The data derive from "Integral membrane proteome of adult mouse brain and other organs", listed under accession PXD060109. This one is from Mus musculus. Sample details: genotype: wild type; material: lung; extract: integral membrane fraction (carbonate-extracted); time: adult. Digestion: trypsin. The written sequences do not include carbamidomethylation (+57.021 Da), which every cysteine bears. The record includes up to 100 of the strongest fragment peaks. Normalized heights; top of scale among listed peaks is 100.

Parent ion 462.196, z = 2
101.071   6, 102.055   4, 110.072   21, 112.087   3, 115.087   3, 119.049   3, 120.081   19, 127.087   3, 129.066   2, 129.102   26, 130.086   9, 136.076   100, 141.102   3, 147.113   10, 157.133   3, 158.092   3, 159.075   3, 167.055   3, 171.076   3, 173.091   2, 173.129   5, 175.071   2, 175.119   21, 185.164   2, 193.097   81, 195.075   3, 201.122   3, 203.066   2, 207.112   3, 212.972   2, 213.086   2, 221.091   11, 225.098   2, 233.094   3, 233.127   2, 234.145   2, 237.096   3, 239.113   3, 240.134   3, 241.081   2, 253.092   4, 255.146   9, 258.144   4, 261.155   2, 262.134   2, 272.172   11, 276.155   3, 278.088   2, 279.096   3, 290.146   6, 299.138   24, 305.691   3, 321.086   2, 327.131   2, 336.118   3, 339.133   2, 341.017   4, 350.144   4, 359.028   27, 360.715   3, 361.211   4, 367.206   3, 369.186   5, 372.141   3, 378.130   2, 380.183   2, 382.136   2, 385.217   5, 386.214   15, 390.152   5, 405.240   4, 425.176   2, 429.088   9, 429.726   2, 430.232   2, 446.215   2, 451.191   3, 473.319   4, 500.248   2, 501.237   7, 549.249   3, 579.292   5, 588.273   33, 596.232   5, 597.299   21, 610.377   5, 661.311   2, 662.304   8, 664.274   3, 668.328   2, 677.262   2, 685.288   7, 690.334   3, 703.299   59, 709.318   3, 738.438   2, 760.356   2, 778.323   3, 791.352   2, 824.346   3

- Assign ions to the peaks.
  175.12 is y1, 272.17 is y2, 386.21 is y3, 501.24 is y4, 588.27 is y5, 703.30 is y6, 221.09 is b2, 336.12 is b3, 158.09 is y1-NH3, 255.15 is y2-NH3, 369.19 is y3-NH3, 685.29 is y6-H2O, 425.18 is y7-NH3++, 193.10 is a2, 175.07 is int(DS-CO), 203.07 is int(DS), 279.10 is int(YD), 327.13 is int(DNP), 112.09 is Imm-R-NH3, 136.08 is Imm-Y

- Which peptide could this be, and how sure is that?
  GYDSDNPR
Match probability: 0.99